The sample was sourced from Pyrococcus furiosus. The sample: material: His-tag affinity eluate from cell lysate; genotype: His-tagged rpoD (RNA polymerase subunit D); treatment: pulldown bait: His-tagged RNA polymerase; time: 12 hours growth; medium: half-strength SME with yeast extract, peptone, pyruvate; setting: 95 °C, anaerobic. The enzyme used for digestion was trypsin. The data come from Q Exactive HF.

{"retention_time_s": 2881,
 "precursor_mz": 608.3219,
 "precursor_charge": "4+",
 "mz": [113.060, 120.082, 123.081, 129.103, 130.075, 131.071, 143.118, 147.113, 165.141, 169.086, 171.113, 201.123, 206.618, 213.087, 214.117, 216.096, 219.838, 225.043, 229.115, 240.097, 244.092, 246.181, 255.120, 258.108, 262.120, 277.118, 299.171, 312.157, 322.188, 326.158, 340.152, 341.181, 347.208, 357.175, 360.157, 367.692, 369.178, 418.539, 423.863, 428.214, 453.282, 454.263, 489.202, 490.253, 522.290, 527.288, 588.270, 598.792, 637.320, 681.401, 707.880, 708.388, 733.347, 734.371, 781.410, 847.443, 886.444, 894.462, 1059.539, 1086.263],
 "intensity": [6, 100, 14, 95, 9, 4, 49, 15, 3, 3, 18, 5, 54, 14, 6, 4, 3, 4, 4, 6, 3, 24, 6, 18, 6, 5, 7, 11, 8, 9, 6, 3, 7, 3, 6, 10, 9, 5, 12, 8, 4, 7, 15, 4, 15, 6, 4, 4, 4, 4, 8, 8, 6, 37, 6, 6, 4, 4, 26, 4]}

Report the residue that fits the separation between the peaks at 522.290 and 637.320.
The interval measures 115.030 and matches aspartate (D), residue mass 115.027.

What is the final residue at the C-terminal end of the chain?
Lysine, written K.

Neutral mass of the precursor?
Using (m/z − 1.00728) × 4, the mass is 2429.258 Da.

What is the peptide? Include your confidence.
#1 GLQEVVNEFGGIKPDIPDFEVK | high

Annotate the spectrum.
immonium F (120.082), y1-H2O (129.103), a2 (143.118), y1 (147.113), b2 (171.113), internal PD (213.087), internal VN (214.117), internal NE-CO (216.096), internal QE-H2O (240.097), internal NE (244.092), y2 (246.181), internal QE (258.108), internal FGG (262.120), internal EF (277.118), b3 (299.171), internal KPD (341.181), internal QEV (357.175), internal PDF (360.157), y6²⁺ (367.692), b4 (428.214), internal IKPD (454.263), internal PDFE (489.202), y4 (522.290), b5 (527.288), internal PDFEV (588.270), y5 (637.320), y13²⁺ (707.880), y13²⁺+i (708.388), y6 (734.371), y14²⁺ (781.410), y7 (847.443), y16-NH3²⁺ (894.462), y9 (1059.539)

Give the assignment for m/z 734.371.
The m/z 734.371 peak is y6, meaning the last 6 residues (PDFEVK), charge 1+.

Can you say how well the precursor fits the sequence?
Compared with the calculated m/z (608.3192), the error amounts to +4.4 ppm.

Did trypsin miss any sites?
There are none.

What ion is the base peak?
m/z 120.082 is due to immonium F, that is, the immonium ion of phenylalanine.